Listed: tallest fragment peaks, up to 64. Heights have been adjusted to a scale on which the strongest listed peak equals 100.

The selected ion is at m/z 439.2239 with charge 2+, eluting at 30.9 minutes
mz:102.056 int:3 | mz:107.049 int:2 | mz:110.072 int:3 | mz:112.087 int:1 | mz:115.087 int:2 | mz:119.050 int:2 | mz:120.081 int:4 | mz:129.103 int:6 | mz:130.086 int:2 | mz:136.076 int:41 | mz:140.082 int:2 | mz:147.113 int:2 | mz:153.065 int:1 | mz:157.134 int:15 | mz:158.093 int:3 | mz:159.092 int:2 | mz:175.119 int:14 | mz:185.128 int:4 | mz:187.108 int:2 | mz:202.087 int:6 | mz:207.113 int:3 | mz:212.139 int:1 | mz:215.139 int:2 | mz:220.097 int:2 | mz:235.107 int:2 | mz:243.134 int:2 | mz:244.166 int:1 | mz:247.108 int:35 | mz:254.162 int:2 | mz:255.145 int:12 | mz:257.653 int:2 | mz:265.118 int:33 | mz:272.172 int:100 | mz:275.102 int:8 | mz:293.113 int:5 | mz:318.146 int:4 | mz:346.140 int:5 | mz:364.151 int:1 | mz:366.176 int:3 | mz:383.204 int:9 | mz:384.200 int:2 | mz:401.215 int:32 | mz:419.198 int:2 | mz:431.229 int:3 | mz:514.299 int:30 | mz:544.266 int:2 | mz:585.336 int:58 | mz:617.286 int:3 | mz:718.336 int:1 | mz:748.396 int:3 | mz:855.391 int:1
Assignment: EYAIEPR
Confidence: 99%
Alternatives: none close
Modifications: none
Theoretical neutral mass: 876.4341 Da
Matched intensity: 80%
Protein's organism: Clostridioides difficile
Annotation: y1 (175.12), y2 (272.17), y3 (401.22), y4 (514.30), y4(2+) (257.65), y5 (585.34), y6 (748.40), b2 (293.11), b3 (364.15), y1-NH3 (158.09), y2-H2O (254.16), y2-NH3 (255.15), y3-H2O (383.20), b2-H2O (275.10), b3-H2O (346.14), a1 (102.06), a2 (265.12), internal AI-CO (157.13), internal AI (185.13), internal YA-CO (207.11), internal IE-CO (215.14), internal YA (235.11), internal IE (243.13), immonium R-NH3 (112.09), immonium Y (136.08)

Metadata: Organism(s): Clostridioides difficile 630. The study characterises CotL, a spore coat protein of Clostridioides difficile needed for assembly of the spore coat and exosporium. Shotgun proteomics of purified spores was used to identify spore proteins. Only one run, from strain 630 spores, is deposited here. Recorded for this sample: strain: 630; material: spores; extract: total spore proteins, urea 8 M. The protein sample was treated with trypsin for digestion. Instrument: Q Exactive HF (fragmentation by HCD).